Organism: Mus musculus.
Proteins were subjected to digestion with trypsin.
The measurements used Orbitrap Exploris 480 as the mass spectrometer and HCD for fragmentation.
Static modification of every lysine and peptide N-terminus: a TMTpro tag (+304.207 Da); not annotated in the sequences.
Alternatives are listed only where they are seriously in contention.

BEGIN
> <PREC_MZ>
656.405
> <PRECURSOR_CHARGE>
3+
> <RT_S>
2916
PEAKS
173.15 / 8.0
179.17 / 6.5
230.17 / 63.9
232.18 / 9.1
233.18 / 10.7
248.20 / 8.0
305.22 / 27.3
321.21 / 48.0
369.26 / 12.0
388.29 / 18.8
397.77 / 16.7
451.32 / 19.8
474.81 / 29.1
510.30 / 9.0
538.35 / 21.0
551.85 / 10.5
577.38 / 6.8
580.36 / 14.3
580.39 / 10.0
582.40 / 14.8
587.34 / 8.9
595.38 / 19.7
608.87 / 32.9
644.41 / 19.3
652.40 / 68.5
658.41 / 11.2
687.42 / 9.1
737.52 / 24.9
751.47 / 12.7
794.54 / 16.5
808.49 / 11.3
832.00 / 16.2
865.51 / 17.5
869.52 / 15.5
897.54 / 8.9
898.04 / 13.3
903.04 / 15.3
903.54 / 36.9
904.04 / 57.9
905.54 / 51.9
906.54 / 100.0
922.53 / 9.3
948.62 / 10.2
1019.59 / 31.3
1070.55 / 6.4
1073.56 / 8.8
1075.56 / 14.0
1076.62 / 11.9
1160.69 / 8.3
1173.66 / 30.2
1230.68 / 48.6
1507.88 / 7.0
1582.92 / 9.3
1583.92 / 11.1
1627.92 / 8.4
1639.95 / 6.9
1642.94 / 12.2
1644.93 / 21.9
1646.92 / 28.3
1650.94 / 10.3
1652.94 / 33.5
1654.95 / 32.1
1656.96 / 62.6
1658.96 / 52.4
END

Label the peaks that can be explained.
451.32 y1 | 538.35 y2 | 595.38 y3 | 652.40 y4 | 751.47 y5 | 808.49 y6 | 865.51 y7 | 922.53 y8 | 1019.59 y9 | 510.30 y9++ | 1173.66 y11 | 587.34 y11++ | 1230.68 y12 | 737.52 b1 | 369.26 b1++ | 794.54 b2 | 397.77 b2++ | 948.62 b4 | 474.81 b4++ | 551.85 b6++ | 580.36 b7++ | 608.87 b8++ | 658.41 b9++ | 305.22 whole tag

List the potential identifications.
  KGPGPGGGVGGSK, secure, 99%

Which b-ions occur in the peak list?
b1, b2, b4, b6, b7, b8 and b9.

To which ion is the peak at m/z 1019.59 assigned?
The annotation at m/z 1019.59 is y9, which stands for the last 9 residues (PGGGVGGSK), charge 1+.

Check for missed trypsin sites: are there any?
Number missed: 1, directly after K1.

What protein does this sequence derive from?
Arf-GAP domain and FG repeat-containing protein 2 (Agfg2, Q80WC7), residues 7 to 19.